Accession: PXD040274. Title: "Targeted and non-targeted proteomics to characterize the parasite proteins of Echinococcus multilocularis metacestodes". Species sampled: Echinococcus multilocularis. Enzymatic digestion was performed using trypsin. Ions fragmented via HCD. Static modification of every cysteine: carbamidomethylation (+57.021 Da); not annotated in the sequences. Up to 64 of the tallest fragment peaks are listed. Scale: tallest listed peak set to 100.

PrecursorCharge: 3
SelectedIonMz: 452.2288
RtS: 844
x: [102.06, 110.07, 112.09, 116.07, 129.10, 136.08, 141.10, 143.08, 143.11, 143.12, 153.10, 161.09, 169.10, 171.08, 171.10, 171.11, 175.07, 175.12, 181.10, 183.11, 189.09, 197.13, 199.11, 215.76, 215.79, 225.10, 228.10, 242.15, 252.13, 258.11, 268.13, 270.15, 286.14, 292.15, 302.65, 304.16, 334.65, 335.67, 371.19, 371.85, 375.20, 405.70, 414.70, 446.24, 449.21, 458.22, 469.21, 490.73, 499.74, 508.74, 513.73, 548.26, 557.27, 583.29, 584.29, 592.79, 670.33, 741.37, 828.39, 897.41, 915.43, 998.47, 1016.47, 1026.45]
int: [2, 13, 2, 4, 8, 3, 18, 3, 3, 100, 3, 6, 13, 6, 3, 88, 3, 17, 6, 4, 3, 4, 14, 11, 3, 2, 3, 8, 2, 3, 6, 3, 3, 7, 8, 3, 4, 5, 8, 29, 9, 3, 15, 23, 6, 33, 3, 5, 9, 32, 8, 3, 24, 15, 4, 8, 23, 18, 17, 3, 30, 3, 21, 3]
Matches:
1. AVAPTSSASHAAER [99%]
Matched intensity: 89%
Backbone bonds with an ion: 12 of 13
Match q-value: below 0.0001
Taxon: Echinococcus multilocularis
Peak labels: 102.06 immonium E, 110.07 immonium H, 112.09 immonium R-NH3, 141.10 int(AP-CO), 143.08 int(AA), 143.12 a2, 153.10 b2-H2O, 161.09 int(TS-CO), 169.10 int(AP), 171.08 int(TS-H2O), 171.11 b2, 175.07 int(SS), 175.12 y1, 181.10 int(PT-H2O), 189.09 int(TS), 199.11 int(PT), 225.10 int(SH), 242.15 b3, 252.13 int(APT-H2O), 268.13 int(PTS-H2O), 270.15 int(APT), 286.14 int(PTS), 292.15 y5^2, 304.16 y2, 335.67 y6^2, 371.19 y7^2, 371.85 y11^3, 375.20 y3, 405.70 y8-H2O^2, 414.70 y8^2, 446.24 y4, 449.21 y9-H2O^2, 458.22 y9^2, 499.74 y10-H2O^2, 508.74 y10^2, 548.26 y11-H2O^2, 557.27 y11^2, 583.29 y5, 592.79 y12^2, 670.33 y6, 741.37 y7, 828.39 y8, 897.41 y9-H2O, 915.43 y9, 998.47 y10-H2O, 1016.47 y10